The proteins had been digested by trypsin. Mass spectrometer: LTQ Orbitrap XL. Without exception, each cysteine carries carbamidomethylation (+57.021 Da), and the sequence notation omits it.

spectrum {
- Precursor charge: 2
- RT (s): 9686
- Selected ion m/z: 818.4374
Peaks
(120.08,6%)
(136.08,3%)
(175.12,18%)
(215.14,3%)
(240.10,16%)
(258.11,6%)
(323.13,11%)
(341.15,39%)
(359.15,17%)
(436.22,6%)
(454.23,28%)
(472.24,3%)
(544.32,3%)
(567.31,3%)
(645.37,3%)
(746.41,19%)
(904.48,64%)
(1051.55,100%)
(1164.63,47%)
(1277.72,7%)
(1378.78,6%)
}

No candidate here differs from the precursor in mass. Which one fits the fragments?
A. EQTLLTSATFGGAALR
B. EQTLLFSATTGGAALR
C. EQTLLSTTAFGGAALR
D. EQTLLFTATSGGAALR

B. The matched b and y ions number 9 for A, 12 for B, 9 for C and 10 for D.

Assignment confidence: confident
What each peak is:
| m/z | ion |
|---|---|
| 120.08 | Imm-F |
| 175.12 | y1 |
| 215.14 | int. TL |
| 240.10 | b2-18 |
| 258.11 | b2 |
| 341.15 | b3-18 |
| 359.15 | b3 |
| 454.23 | b4-18 |
| 472.24 | b4 |
| 544.32 | y6 |
| 567.31 | b5-18 |
| 645.37 | y7 |
| 746.41 | y8 |
| 904.48 | y10 |
| 1051.55 | y11 |
| 1164.63 | y12 |
| 1277.72 | y13 |
| 1378.78 | y14 |